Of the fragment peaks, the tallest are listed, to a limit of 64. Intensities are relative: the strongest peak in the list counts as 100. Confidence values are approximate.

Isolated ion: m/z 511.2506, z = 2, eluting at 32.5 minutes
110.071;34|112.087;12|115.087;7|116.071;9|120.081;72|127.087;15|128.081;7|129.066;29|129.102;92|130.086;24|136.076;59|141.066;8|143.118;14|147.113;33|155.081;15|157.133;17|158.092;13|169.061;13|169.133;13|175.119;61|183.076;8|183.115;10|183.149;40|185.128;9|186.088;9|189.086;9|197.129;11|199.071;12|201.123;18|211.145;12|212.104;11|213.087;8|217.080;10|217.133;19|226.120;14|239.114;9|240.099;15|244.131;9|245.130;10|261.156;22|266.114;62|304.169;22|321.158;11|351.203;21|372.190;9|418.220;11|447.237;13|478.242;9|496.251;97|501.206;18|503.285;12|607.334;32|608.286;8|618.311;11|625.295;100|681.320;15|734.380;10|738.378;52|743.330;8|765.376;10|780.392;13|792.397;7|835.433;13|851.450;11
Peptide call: EGPLEGTYR, secure, 99%
Theoretical neutral mass: 1020.4876 Da; Mass error: -1.0 ppm; Source protein: Carbonic anhydrase 2 (CA2, P00919); Location: 81-89; Organism: Oryctolagus cuniculus; Order not fixed by the main ion series: E1-G2, G6-Y8
Fragment ions: y5 at 625.295 | y4 at 496.251 | b3-H2O at 266.114 | y1 at 175.119 | immonium Y at 136.076 | y6 at 738.378 | y7 at 835.433 | y1-NH3 at 158.092 | b2-H2O at 169.061 | immonium R-NH3 at 112.087 | y2-NH3 at 321.158 | y7^2 at 418.220 | y4-H2O at 478.242

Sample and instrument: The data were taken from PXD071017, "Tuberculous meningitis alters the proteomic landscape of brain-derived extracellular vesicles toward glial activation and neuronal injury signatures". The sample material stems from Oryctolagus cuniculus. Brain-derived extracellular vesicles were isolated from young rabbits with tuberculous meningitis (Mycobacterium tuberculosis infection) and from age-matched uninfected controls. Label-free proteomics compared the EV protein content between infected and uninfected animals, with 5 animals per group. The proteins were cleaved with trypsin. Analysis was carried out on Orbitrap Exploris 240.